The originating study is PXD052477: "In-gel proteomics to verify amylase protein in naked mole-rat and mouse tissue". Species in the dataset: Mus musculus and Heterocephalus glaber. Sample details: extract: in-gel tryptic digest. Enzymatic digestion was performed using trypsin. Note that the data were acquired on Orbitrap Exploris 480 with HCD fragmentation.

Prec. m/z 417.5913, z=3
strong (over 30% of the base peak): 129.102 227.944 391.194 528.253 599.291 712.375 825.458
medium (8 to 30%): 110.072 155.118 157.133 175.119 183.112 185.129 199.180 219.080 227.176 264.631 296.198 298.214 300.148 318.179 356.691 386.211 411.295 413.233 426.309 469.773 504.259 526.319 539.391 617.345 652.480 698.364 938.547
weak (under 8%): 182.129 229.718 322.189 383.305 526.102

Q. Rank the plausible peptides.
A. KALIILAHSER - 99%

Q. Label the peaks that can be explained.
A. imm. H = 110.072, internal-AL-CO = 157.133, y1+ = 175.119, b2-H2O+ = 182.129, b2-NH3+ = 183.112, internal-AL = 185.129, internal-LI-CO = 199.180, internal-LI = 227.176, y4++ = 264.631, b3-NH3+ = 296.198, internal-ALI = 298.214, y5++ = 300.148, internal-LAH = 322.189, y6++ = 356.691, y3+ = 391.194, internal-ALII = 411.295, y7++ = 413.233, b4+ = 426.309, y8++ = 469.773, y9++ = 526.319, y4+ = 528.253, b5+ = 539.391, y5+ = 599.291, b6+ = 652.480, y6+ = 712.375, y7+ = 825.458, y8+ = 938.547

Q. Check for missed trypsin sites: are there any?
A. 1, after K1.

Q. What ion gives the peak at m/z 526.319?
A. The m/z 526.319 peak is y9++, meaning the last 9 residues (LIILAHSER), charge 2+.

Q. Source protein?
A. NAD(P)H dehydrogenase [quinone] 1 (NQO1, A0A0P6JT15, Heterocephalus glaber), residues 6 to 16 (other genes whose proteins hold it: 1).

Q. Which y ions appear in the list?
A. y1, y3, y4, y5, y6, y7, y8 and y9.